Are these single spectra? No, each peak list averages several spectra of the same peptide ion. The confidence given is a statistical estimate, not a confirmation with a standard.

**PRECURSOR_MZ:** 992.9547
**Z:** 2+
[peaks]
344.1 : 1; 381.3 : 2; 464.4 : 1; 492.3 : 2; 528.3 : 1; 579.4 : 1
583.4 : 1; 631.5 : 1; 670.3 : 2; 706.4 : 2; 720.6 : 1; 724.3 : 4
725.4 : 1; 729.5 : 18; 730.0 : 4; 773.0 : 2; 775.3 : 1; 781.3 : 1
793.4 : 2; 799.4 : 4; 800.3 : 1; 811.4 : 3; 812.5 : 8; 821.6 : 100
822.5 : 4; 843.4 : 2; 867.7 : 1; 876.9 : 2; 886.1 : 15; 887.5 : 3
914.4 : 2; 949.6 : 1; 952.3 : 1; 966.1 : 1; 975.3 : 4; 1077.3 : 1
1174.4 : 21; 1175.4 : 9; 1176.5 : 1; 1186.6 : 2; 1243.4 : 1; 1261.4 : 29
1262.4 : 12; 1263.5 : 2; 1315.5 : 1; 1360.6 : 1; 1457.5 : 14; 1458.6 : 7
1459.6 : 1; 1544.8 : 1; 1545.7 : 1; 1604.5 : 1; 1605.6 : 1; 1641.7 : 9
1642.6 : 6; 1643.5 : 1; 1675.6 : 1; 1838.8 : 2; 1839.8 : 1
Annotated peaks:
381.3: y3
670.3: y6
706.4: b7-H2O
724.3: b7
725.4: b7 M+1
729.5: y13++
773.0: y14++
799.4: y7
800.3: y7 M+1
811.4: b8
812.5: y15-H2O++
821.6: y15++
886.1: y16++
914.4: y8
1174.4: y10
1175.4: y10 M+1
1261.4: y11
1262.4: y11 M+1
1457.5: y13
1458.6: y13 M+1
1641.7: y15
1642.6: y15 M+1
Assignment: TLEPSPVSPYDESSDAYK
Match probability: 0.99
Modified residues: none; Molecular formula: C87H129N19O34; Explained intensity: 82%; Organism: Schizosaccharomyces pombe; Stretches of unproven order: T1-L2, P6-V7, P9-Y10, S13-D15, A16-K18

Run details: The origin of the sample is Schizosaccharomyces pombe. These are CID spectra. Low-resolution MS/MS; allow 0.5 m/z on fragment masses.